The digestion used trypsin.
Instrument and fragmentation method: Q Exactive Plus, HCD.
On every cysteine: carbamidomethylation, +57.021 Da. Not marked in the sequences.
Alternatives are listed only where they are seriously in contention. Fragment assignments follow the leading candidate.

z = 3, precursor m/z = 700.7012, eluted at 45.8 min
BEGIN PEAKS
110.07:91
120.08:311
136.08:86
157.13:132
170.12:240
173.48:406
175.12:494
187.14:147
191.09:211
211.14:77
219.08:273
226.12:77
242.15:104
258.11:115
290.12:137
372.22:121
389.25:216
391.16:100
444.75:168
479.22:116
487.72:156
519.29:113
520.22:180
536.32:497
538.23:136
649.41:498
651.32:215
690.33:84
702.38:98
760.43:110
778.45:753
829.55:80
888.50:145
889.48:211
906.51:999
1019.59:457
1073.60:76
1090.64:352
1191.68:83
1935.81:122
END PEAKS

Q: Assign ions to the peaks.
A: 175.12 -> y(1) | 389.25 -> y(2) | 536.32 -> y(3) | 649.41 -> y(4) | 778.45 -> y(5) | 906.51 -> y(6) | 1019.59 -> y(7) | 1090.64 -> y(8) | 1191.68 -> y(9) | 219.08 -> b(2) | 290.12 -> b(3) | 391.16 -> b(4) | 538.23 -> b(5) | 651.32 -> b(6) | 372.22 -> y(2)-NH3 | 519.29 -> y(3)-NH3 | 760.43 -> y(5)-H2O | 888.50 -> y(6)-H2O | 889.48 -> y(6)-NH3 | 444.75 -> y(6)-H2O^2+ | 1073.60 -> y(8)-NH3 | 520.22 -> b(5)-H2O | 690.33 -> b(7)-H2O | 191.09 -> a(2) | 242.15 -> int IQ | 258.11 -> int QE | 120.08 -> imm(F)

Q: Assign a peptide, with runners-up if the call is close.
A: {"MSATFIGNSTAIQELFK[+86.0368]R": "highly likely, 90%"}

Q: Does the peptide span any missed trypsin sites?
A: The peptide contains none.

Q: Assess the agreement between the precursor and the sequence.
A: The theoretical m/z is 700.6980, which gives an error of +4.6 ppm.

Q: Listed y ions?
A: y1, y2, y3, y4, y5, y6, y7, y8 and y9.